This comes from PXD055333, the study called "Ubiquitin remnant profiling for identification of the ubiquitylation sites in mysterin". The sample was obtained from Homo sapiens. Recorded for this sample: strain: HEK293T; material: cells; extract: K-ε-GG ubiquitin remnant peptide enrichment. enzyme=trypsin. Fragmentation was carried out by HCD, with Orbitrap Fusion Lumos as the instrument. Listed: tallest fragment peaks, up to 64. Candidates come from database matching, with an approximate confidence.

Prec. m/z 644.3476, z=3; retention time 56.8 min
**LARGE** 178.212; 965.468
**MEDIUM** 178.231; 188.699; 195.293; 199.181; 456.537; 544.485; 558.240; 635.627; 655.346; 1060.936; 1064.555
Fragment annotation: 655.346 = b6, 965.468 = y7, 1064.555 = y8
Possible peptides:
- DLKPSNIVVK(+114.04)SDC(+57.02)TLK [possible]
Measured neutral mass: 1930.021 Da